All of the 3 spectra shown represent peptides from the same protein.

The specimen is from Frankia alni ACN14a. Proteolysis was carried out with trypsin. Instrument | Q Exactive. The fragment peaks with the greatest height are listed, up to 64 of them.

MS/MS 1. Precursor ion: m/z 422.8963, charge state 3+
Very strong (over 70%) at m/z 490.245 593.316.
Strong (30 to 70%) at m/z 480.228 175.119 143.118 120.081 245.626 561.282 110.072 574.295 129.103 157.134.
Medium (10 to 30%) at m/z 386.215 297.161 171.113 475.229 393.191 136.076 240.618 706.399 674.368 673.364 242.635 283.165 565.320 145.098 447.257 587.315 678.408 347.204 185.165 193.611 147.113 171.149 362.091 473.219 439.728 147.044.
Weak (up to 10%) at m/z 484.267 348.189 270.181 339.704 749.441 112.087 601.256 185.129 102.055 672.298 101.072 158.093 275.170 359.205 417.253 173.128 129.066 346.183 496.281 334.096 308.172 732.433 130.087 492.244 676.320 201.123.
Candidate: RHGELLAPSMR (prob. 99%)
Labelled peaks: 175.119 y1+ | 393.191 y3+ | 490.245 y4+ | 245.626 y4++ | 561.282 y5+ | 674.368 y6+ | 480.228 b4+ | 240.618 b4++ | 593.316 b5+ | 297.161 b5++ | 706.399 b6+ | 158.093 y1-NH3+ | 473.219 y4-NH3+ | 565.320 a5+ | 678.408 a6+ | 157.134 int. LA-CO | 185.129 int. LA | 102.055 Imm-E | 110.072 Imm-H | 112.087 Imm-R-NH3

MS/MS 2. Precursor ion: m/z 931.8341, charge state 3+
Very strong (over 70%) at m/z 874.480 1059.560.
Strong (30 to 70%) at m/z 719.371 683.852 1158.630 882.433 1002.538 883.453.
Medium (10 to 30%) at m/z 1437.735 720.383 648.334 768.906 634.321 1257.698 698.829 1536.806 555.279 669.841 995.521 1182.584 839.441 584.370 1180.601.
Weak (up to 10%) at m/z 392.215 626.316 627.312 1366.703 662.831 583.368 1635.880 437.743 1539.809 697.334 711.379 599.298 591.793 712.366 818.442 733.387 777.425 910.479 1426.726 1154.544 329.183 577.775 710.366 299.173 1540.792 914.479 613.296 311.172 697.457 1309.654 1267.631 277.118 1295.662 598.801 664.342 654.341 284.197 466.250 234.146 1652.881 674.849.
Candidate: AVLDEAGARPSDLAAVVVGAGPGPFTSLR (prob. 99%)
Labelled peaks: 777.425 y7+ | 874.480 y8+ | 437.743 y8++ | 466.250 y9++ | 1002.538 y10+ | 1059.560 y11+ | 1158.630 y12+ | 1257.698 y13+ | 284.197 b3+ | 1182.584 b12+ | 591.793 b12++ | 1295.662 b13+ | 648.334 b13++ | 1366.703 b14+ | 683.852 b14++ | 1437.735 b15+ | 719.371 b15++ | 1536.806 b16+ | 768.906 b16++ | 1635.880 b17+ | 818.442 b17++ | 914.479 y9-NH3+ | 674.849 b14-H2O++ | 710.366 b15-H2O++ | 555.279 int. PSDLAA

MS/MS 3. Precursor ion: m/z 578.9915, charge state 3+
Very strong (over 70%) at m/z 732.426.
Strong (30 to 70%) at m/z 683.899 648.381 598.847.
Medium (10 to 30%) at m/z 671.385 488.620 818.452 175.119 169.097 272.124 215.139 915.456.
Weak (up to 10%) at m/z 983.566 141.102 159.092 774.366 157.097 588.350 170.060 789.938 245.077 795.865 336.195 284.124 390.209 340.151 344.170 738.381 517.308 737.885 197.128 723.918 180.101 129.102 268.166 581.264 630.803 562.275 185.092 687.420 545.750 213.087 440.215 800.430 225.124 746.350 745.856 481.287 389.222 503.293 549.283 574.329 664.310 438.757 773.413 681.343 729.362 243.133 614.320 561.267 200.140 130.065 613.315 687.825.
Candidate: VGDPAVGRPAQVAQTLR (prob. 99%)
Labelled peaks: 175.119 y1+ | 517.308 y4+ | 588.350 y5+ | 687.420 y6+ | 983.566 y9+ | 598.847 y11++ | 648.381 y12++ | 683.899 y13++ | 732.426 y14++ | 488.620 y14+++ | 789.938 y15++ | 818.452 y16++ | 157.097 b2+ | 272.124 b3+ | 440.215 b5+ | 723.918 y14-NH3++ | 129.102 a2+ | 141.102 int. PA-CO | 169.097 int. PA | 185.092 int. DP-CO | 197.128 int. TL-H2O | 213.087 int. DP | 215.139 int. TL | 268.166 int. PAV | 284.124 int. DPA | 481.287 int. PAVGR
Further peaks fit a co-eluting peptide: EIDEPALSAGR/2 at m/z 579.29, with 243.133 b2+ | 390.209 y4+ | 503.293 y5+ | 574.329 y6+ | 671.385 y7+ | 800.430 y8+ | 915.456 y9+

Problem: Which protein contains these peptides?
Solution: Gcp-like domain-containing protein (FRAAL1128, Q0RRM5).

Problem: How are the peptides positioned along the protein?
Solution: RHGELLAPSMR (56-66), AVLDEAGARPSDLAAVVVGAGPGPFTSLR (67-95), VGDPAVGRPAQVAQTLR (151-167).

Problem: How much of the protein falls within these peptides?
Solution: 57 of 268 residues, which is 21%.